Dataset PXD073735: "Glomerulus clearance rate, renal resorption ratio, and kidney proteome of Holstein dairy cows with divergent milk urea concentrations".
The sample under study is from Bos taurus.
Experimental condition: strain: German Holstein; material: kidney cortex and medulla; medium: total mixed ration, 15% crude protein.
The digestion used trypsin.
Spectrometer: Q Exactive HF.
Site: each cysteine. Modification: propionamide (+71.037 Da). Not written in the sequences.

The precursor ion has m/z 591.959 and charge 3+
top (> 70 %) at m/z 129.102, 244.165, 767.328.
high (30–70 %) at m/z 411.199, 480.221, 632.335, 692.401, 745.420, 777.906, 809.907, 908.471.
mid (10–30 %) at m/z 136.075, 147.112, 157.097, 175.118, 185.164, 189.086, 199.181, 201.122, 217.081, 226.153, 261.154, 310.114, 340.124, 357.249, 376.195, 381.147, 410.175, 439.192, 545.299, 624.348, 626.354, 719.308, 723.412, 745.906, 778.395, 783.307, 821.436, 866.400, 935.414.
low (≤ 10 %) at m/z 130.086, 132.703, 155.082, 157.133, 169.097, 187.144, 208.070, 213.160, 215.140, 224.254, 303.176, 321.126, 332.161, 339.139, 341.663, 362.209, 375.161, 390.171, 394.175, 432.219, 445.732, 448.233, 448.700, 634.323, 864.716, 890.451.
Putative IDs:
- N[+0.9840]GHAVTEGVSETSFLPK (confidence 0.95)
Elemental formula: C77H120N20O28 | Calculated mass: 1772.8581 Da | Matched intensity: 44% | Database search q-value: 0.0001 | Precursor neutral mass: 1772.855 Da
Ion assignments: y1 147.112; y2 244.165; y3 357.249; y6 692.401; y7 821.436; y8 908.471; b3 310.114; b4 381.147; b5 480.221; b8 767.328; b9 866.400; y1-H2O 129.102; y1-NH3 130.086; y2-H2O 226.153; y8-H2O 890.451; y8-H2O^2+ 445.732; b8-H2O^2+ 375.161; b10-H2O 935.414